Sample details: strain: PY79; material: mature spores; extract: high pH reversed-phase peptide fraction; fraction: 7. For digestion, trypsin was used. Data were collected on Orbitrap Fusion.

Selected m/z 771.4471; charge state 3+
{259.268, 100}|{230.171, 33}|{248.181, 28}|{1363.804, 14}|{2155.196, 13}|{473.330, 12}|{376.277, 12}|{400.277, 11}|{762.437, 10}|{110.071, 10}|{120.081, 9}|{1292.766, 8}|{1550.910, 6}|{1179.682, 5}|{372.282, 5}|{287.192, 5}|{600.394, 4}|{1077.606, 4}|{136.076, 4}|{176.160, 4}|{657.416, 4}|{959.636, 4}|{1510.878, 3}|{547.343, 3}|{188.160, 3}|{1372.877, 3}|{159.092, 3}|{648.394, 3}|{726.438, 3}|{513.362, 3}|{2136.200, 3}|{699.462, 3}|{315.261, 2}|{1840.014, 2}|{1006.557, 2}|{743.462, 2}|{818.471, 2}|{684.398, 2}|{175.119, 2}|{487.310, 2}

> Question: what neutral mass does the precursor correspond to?
2311.319 Da; that is (m/z − 1.00728) times 3.

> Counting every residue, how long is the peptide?
Number of residues: 14.

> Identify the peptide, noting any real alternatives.
[+229.1629]-GIFTNPFAFEK[+229.1629]EPK[+229.1629]
Certainty: 0.99

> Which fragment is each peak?
230.171: cleaved tag, 473.330: y2, 376.277: y1, 400.277: b2, 762.437: b5, 120.081: F immonium, 1550.910: y9, 372.282: a2, 287.192: b1, 1077.606: b8, 959.636: y4, 547.343: b3, 648.394: b4, 1840.014: b12, 1006.557: b7

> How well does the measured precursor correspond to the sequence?
The calculated m/z is 771.4468, so the error is +0.4 ppm.

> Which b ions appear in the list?
b1, b2, b3, b4, b5, b7, b8 and b12.